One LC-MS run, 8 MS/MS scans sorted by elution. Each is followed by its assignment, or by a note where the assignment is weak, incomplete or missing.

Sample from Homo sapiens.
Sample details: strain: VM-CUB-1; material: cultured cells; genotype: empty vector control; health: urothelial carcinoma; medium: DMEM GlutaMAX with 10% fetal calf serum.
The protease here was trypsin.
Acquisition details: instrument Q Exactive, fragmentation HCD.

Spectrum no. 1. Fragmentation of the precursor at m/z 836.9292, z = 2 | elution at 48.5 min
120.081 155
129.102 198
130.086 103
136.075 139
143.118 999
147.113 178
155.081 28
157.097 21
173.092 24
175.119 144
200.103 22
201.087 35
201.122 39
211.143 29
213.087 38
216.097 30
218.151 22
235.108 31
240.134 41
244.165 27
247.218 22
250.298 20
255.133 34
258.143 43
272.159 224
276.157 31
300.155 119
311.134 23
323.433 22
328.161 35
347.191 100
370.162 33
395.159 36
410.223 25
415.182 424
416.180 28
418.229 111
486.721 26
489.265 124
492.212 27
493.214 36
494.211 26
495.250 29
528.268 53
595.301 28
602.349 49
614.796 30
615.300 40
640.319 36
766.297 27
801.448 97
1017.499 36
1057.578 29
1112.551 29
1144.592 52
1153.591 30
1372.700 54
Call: [+57.0215]-IEDLSQEAQLAAAEK (possible)
Ions assigned: 129.102: y1-H2O+, 130.086: y1-NH3+, 143.118: a1+, 147.113: y1+, 173.092: internal EA-CO, 200.103: internal AQ, 201.087: internal EA, 201.122: internal LS, 216.097: internal SQ, 258.143: y2-H2O+, 272.159: a2+, 276.157: y2+, 300.155: b2+, 347.191: y3+, 415.182: b3+, 416.180: internal SQEA, 418.229: y4+, 489.265: y5+, 528.268: b4+, 602.349: y6+, 615.300: b5+, 801.448: y8+

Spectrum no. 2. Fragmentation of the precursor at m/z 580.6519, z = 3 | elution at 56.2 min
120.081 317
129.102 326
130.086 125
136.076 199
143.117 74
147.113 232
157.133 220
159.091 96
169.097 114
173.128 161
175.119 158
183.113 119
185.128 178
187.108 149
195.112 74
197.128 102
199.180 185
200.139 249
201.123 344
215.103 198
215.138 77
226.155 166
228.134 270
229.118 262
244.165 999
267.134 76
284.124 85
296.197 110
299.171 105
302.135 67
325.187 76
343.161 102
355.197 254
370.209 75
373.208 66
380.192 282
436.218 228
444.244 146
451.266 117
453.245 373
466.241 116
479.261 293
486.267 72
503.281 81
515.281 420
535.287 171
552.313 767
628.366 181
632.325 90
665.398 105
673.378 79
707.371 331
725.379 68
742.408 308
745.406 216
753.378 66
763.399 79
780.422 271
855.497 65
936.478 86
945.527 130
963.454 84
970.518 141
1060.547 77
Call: NLLPNIESPVTRQEK at M+2 (unlikely) / NLLPNIESPVTRQ[+0.9840]EK at M+1 (unlikely) / N[+0.9840]LLPNIESPVTRQEK at M+1 (unlikely)
Ions assigned, taking the likeliest candidate: 129.102: y1-H2O+, 130.086: y1-NH3+, 147.113: y1+, 200.139: a2+, 228.134: b2+, 535.287: b5-NH3+, 552.313: b5+, 665.398: b6+, 742.408: y6-H2O+, 1060.547: b10-NH3+

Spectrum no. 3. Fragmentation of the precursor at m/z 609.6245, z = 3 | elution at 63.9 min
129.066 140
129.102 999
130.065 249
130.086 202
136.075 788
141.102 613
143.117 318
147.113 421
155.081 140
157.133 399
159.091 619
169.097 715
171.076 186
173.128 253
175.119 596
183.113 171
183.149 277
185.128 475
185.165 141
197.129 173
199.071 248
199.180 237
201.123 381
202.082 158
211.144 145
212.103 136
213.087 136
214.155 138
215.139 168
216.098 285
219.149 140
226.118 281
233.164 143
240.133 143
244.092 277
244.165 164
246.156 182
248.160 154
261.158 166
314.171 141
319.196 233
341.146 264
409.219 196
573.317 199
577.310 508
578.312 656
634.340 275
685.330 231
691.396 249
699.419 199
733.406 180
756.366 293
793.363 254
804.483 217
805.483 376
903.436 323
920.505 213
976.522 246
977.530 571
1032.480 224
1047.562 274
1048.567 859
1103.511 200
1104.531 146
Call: [+57.0215]-GENSWFSTQVDTVATK (unlikely)
Ions assigned: 129.102: y1-H2O+, 130.086: y1-NH3+, 147.113: y1+, 159.091: W immonium, 201.123: y4-NH3++, 216.098: a2+, 244.092: b2+, 248.160: y2+, 319.196: y3+, 634.340: y6+, 733.406: y7+

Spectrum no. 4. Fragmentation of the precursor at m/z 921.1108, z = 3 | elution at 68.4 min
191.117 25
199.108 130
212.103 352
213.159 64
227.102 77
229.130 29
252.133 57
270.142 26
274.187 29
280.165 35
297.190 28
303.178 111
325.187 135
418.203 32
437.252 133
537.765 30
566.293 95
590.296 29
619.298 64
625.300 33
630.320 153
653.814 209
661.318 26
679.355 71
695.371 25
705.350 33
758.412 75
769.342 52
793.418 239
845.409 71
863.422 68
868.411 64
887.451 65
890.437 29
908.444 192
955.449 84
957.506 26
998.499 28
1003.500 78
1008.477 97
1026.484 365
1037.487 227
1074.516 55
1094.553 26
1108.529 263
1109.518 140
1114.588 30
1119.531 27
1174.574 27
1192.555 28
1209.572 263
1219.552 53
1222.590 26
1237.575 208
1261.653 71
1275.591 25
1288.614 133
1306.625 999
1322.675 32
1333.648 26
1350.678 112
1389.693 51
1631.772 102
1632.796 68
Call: not identified

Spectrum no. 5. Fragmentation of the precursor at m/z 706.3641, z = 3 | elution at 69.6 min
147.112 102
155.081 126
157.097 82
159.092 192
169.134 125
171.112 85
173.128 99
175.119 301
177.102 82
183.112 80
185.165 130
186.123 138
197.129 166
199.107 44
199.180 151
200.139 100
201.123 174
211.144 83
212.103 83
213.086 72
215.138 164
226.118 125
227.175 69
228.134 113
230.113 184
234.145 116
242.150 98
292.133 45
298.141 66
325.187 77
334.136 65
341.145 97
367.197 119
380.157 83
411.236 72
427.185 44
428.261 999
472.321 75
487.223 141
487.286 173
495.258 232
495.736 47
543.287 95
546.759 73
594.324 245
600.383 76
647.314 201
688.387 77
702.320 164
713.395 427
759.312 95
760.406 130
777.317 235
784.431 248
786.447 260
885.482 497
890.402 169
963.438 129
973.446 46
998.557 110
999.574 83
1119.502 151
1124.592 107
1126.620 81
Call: [+57.0215]-KAC[+57.0215]GDSTLTQITAGLDPVGR (possible) / K[+57.0215]AC[+57.0215]GDSTLTQITAGLDPVGR (unlikely)
Ions assigned, taking the likeliest candidate: 157.097: internal VG, 169.134: internal PV-CO, 171.112: internal GL, 175.119: y1+, 186.123: b1+, 197.129: internal PV, 212.103: internal TQ-H2O, 213.086: internal DP, 215.138: internal TL, 230.113: internal TQ, 242.150: internal QI, 380.157: b7-H2O++, 411.236: y4-NH3+, 428.261: y4+, 487.223: b9-H2O++, 543.287: y5+, 713.395: y7+, 759.312: b7-H2O+, 777.317: b7+, 784.431: y8+, 885.482: y9+, 890.402: b8+, 973.446: b9-H2O+, 998.557: y10+, 1119.502: b10+, 1126.620: y11+

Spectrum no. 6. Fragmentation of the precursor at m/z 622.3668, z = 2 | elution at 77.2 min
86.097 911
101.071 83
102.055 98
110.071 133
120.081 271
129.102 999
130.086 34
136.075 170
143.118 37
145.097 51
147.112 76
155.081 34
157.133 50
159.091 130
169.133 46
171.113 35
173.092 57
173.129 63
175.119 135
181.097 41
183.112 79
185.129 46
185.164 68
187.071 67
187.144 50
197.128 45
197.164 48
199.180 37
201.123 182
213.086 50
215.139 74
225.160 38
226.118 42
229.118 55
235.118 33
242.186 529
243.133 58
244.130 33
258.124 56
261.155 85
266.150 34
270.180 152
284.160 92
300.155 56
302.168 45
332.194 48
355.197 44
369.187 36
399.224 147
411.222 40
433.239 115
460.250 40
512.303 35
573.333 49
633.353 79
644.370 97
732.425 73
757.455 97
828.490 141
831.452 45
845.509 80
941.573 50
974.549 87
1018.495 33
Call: [+57.0215]-VLELVSITANK (likely)
Ions assigned: 86.097: L/I immonium, 102.055: E immonium, 129.102: a1+, 130.086: y1-NH3+, 145.097: internal TA-CO, 147.112: y1+, 155.081: internal TA-H2O, 173.092: internal TA, 173.129: internal SI-CO, 183.112: internal SI-H2O, 187.144: internal IT-CO, 197.128: internal IT-H2O, 201.123: internal SI, 215.139: internal IT, 242.186: a2+, 243.133: internal LE, 244.130: y2-NH3+, 261.155: y2+, 270.180: b2+, 284.160: internal SIT-H2O, 302.168: internal SIT, 332.194: y3+, 399.224: b3+, 433.239: y4+, 512.303: b4+, 633.353: y6+, 732.425: y7+, 828.490: y8-NH3+, 845.509: y8+, 974.549: y9+

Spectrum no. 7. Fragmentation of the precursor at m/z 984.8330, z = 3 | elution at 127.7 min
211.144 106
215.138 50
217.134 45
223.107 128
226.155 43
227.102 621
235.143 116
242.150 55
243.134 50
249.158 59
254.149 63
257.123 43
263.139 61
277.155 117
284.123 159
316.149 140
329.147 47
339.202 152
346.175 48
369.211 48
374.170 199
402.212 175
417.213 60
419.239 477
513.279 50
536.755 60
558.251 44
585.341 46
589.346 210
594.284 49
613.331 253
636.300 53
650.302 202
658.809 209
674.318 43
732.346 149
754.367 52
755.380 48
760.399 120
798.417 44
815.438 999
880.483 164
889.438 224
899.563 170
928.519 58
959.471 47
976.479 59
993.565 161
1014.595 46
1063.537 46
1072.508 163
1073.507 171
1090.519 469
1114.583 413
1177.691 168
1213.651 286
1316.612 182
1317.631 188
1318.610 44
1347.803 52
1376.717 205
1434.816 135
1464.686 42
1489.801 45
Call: [+57.0215]-VPYPVFESNPEFLYVEGLPEGIPFR (likely)
Ions assigned: 211.144: internal LP, 226.155: a2+, 227.102: internal PE, 235.143: internal YV-CO, 249.158: internal LY-CO, 254.149: b2+, 263.139: internal YV, 277.155: internal LY, 284.123: internal PEG, 374.170: internal PEF, 402.212: y3-NH3+, 417.213: b3+, 419.239: y3+, 585.341: a5+, 589.346: y5+, 613.331: b5+, 760.399: b6+, 798.417: y7-NH3+, 815.438: y7+, 889.438: b7+, 928.519: y8+, 976.479: b8+, 1072.508: b9-H2O+, 1073.507: b9-H2O+ iso1, 1090.519: b9+, 1114.583: y10+, 1213.651: y11+, 1316.612: b11+, 1376.717: y12+, 1489.801: y13+

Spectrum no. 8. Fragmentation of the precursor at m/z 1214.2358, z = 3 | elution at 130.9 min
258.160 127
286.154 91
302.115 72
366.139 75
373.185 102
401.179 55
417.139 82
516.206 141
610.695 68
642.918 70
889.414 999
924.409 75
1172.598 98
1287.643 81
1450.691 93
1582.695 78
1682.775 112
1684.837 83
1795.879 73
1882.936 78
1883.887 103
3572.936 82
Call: VWDDISPQFYATFWSLTMYDLAVPHTSYER at M+2 (probable)
Elemental formula: C171H236N38O49S | Bonds covered: 9 of 29
Ions assigned: 258.160: a2+, 286.154: b2+, 302.115: internal WD, 373.185: a3+, 401.179: b3+, 417.139: internal WDD, 516.206: b4+, 889.414: y7+, 924.409: b8-NH3+, 1172.598: y10+, 1287.643: y11+, 1450.691: y12+, 1682.775: y14+, 1795.879: y15+